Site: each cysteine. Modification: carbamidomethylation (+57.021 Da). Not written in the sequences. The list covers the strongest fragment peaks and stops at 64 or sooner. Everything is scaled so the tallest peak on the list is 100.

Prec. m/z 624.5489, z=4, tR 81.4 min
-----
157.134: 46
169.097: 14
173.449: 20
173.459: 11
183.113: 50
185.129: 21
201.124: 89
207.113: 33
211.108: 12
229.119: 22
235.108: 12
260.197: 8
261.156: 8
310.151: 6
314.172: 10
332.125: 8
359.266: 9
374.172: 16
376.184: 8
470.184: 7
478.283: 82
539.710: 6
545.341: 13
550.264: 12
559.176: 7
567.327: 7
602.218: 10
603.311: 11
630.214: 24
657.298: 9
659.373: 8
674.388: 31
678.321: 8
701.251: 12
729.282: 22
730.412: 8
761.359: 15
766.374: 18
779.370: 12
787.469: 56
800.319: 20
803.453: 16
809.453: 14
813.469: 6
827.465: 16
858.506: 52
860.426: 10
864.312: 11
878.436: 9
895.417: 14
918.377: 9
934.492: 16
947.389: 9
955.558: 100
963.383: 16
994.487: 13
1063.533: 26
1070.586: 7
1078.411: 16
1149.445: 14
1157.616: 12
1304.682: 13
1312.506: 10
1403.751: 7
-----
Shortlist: {"EVYACCTHAVFSDPAIERLEK": "50%", "EVYACCSHAIFSDPAIERLEK": "50%"}
Precursor neutral mass: 2494.166 Da
Fragment ions (first sequence): y4 at 545.34; y5 +E at 674.39; y6 +I at 787.47; y7 +A at 858.51; y8 +P at 955.56; y8++ at 478.28; y9 +D at 1070.59; y10 +S at 1157.62; y11 +F at 1304.68; y12 +V at 1403.75; y17+++ at 678.32; b2 +EV at 229.12; b2-H2O at 211.11; b3-H2O at 374.17; a2 at 201.12; AI-CO internal at 157.13; PA internal at 169.10; AI internal at 185.13; YA-CO internal at 207.11; YA internal at 235.11; THA internal at 310.15; AIE internal at 314.17; CTHA internal at 470.18; CCTH internal at 559.18; PAIER internal at 567.33

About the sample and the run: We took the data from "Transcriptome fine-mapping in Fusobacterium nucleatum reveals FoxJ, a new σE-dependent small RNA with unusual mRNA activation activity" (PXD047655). Material from Fusobacterium nucleatum subsp. nucleatum ATCC 23726 was analysed. The study maps transcript 5' and 3' ends in Fusobacterium nucleatum and characterises FoxJ, a sigma E-dependent small RNA. Proteomics compared cells overexpressing FoxJ from a plasmid with empty-plasmid controls, by analysis of an excised SDS gel band and by label-free total proteome analysis. Conditions of this sample: strain: ATCC 23726; material: cells; genome: NZ_CP028109.1. Digestion of the proteins employed trypsin. Instrument: Orbitrap Fusion; fragmentation: HCD.